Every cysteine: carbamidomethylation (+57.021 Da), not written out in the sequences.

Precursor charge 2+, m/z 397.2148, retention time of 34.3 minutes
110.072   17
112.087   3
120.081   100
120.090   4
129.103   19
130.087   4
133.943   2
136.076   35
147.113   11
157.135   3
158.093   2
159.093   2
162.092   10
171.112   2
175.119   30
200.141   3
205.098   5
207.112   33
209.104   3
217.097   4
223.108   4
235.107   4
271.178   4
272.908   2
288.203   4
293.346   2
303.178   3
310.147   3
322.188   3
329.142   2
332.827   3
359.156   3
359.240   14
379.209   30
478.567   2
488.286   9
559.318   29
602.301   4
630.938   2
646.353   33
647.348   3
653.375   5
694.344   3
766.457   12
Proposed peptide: FSAEALR [99%]
Modified residues: none
Formula: C35H56N10O11
Monoisotopic mass: 792.4130 Da
Error: +2.6 ppm
Backbone bonds with an ion: 6 of 6
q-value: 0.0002
Taxon: Homo sapiens
Neutral mass: 792.415 Da
Annotated peaks:
112.087 imm. R-17
120.081 imm. F
158.093 y1-17
175.119 y1
207.112 a2
217.097 b2-18
235.107 b2
271.178 y2-17
288.203 y2
359.156 int. SAEA
359.240 y3
488.286 y4
559.318 y5
646.353 y6

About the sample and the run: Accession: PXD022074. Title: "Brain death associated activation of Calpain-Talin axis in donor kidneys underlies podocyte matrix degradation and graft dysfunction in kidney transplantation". Material from Homo sapiens was analysed. Peptides were produced with trypsin as the protease. The instrument was Q Exactive HF.